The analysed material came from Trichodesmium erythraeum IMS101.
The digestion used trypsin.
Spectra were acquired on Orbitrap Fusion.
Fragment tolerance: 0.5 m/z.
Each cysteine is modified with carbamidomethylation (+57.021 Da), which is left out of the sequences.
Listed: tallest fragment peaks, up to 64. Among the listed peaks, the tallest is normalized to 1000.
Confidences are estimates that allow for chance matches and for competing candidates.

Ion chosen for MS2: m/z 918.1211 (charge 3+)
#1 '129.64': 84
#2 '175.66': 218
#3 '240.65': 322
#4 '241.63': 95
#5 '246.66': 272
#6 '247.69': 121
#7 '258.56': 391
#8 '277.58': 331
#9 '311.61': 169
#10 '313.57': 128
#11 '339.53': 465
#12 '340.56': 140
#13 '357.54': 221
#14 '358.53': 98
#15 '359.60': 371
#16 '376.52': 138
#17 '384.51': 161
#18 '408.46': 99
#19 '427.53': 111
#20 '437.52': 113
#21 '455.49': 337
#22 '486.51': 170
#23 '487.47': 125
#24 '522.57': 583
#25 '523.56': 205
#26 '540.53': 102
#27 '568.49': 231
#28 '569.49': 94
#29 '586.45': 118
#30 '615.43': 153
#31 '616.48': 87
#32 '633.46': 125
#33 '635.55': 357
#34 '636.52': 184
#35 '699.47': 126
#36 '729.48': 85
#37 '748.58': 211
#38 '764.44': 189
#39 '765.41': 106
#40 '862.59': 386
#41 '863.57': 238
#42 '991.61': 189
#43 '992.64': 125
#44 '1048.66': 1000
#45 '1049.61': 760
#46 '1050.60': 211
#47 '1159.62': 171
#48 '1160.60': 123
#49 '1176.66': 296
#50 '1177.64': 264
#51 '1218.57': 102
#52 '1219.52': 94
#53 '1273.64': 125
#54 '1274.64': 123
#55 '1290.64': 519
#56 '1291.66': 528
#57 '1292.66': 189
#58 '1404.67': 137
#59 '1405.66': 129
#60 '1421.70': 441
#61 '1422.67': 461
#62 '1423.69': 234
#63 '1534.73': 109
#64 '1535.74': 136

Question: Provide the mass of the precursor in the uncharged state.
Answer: Using (m/z − 1.00728) × 3, the mass is 2751.341 Da.

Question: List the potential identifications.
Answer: EQVFEMPTGGAAIMNQGENLLYLAR (confident)

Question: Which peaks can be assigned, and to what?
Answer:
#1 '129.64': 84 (none)
#2 '175.66': 218 (none)
#3 '240.65': 322 (none)
#4 '241.63': 95 (none)
#5 '246.66': 272 (none)
#6 '247.69': 121 (none)
#7 '258.56': 391 (none)
#8 '277.58': 331 (none)
#9 '311.61': 169 (none)
#10 '313.57': 128 (none)
#11 '339.53': 465 (none)
#12 '340.56': 140 (none)
#13 '357.54': 221 (none)
#14 '358.53': 98 (none)
#15 '359.60': 371 (y3)
#16 '376.52': 138 (none)
#17 '384.51': 161 (none)
#18 '408.46': 99 (none)
#19 '427.53': 111 (none)
#20 '437.52': 113 (none)
#21 '455.49': 337 (none)
#22 '486.51': 170 (b4-H2O)
#23 '487.47': 125 (none)
#24 '522.57': 583 (y4)
#25 '523.56': 205 (y4 isotope)
#26 '540.53': 102 (none)
#27 '568.49': 231 (none)
#28 '569.49': 94 (none)
#29 '586.45': 118 (none)
#30 '615.43': 153 (b5-H2O)
#31 '616.48': 87 (none)
#32 '633.46': 125 (b5)
#33 '635.55': 357 (y5)
#34 '636.52': 184 (y5 isotope)
#35 '699.47': 126 (none)
#36 '729.48': 85 (none)
#37 '748.58': 211 (y6)
#38 '764.44': 189 (b6)
#39 '765.41': 106 (b6 isotope)
#40 '862.59': 386 (y7)
#41 '863.57': 238 (y7 isotope)
#42 '991.61': 189 (y8)
#43 '992.64': 125 (y8 isotope)
#44 '1048.66': 1000 (y9)
#45 '1049.61': 760 (y9 isotope)
#46 '1050.60': 211 (none)
#47 '1159.62': 171 (none)
#48 '1160.60': 123 (none)
#49 '1176.66': 296 (y10)
#50 '1177.64': 264 (y10 isotope)
#51 '1218.57': 102 (b12)
#52 '1219.52': 94 (b12 isotope)
#53 '1273.64': 125 (none)
#54 '1274.64': 123 (none)
#55 '1290.64': 519 (y11)
#56 '1291.66': 528 (y11 isotope)
#57 '1292.66': 189 (none)
#58 '1404.67': 137 (none)
#59 '1405.66': 129 (none)
#60 '1421.70': 441 (y12)
#61 '1422.67': 461 (y12 isotope)
#62 '1423.69': 234 (none)
#63 '1534.73': 109 (y13)
#64 '1535.74': 136 (none)